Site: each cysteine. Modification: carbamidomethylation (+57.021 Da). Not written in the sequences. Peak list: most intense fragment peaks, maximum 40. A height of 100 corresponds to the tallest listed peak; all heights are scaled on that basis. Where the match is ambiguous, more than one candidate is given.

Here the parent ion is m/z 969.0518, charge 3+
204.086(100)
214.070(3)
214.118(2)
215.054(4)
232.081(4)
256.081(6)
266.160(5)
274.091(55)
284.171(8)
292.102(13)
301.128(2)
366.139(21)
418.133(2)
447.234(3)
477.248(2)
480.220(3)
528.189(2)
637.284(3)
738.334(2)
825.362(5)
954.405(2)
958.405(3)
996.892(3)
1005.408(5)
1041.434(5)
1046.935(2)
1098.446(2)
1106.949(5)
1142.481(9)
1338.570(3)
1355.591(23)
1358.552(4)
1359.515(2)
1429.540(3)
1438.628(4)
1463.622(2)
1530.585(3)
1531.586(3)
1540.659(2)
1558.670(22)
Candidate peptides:
* N(+1548.54)VTSESTCCVAK as its M+1 isotope [0.90]
Chemical formula: C111H186N20O65S2; Calculated monoisotopic mass: 2903.1305 Da; Matched intensity: 76%; Protein's organism: Homo sapiens; Precursor neutral mass: 2904.134 Da (M+1 peak); Order taken from the database: N1-V2, C9-K12
Interpreted peaks:
477.248 → y4
637.284 → y5
738.334 → y6
825.362 → y7
954.405 → y8
1041.434 → y9
1142.481 → y10
214.118 → b2
204.086 → HexNAc
274.091 → NeuAc-H2O
292.102 → NeuAc
366.139 → HexHexNAc
528.189 → Hex2HexNAc
1355.591 → Y0
1558.670 → Y1

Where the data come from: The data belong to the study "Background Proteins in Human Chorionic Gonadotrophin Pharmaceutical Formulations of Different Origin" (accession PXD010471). The sample material stems from Homo sapiens. The proteins were cleaved with trypsin. Run on Q Exactive, fragmented with HCD.